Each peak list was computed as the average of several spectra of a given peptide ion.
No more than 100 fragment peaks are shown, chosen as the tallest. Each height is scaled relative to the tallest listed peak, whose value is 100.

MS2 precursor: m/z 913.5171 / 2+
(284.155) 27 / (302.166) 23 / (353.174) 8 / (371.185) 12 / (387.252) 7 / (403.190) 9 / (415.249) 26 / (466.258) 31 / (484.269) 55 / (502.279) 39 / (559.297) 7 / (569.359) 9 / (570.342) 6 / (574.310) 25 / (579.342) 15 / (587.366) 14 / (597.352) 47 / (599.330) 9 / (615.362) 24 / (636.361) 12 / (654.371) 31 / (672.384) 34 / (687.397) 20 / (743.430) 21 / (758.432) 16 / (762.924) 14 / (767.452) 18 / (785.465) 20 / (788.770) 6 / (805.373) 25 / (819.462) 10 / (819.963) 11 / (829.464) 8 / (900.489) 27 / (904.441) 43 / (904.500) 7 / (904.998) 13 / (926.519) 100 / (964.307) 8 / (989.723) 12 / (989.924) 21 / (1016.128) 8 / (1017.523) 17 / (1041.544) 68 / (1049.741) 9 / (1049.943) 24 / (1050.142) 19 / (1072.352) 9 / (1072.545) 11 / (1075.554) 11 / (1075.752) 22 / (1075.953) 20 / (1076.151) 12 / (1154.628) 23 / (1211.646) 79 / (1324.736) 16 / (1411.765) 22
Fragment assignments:
284.155 b3-H2O+
302.166 b3+
387.252 a4+
415.249 b4+
484.269 b5-H2O+
502.279 b5+
574.310 y5+
587.366 a6+
597.352 b6-H2O+
615.362 b6+
654.371 b7-H2O+
672.384 b7+
687.397 y6+
758.432 y7+
762.924 y15++
767.452 b8-H2O+
785.465 b8+
819.462 y16++
819.963 y16++ 13C
829.464 y8+
900.489 b9+
904.500 precursor-H2O++
904.998 precursor-NH3++
926.519 y9+
1041.544 y10+
1154.628 y11+
1211.646 y12+
1324.736 y13+
1411.765 y14+
Proposed sequence: TSLLSLGLDPAALANLEK
Match probability: 99%
Calculated monoisotopic mass: 1825.0197 Da; Stretches of unproven order: T1-S2, A14-K18

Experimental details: The sample comes from Zea mays. Precursors were fragmented using CID.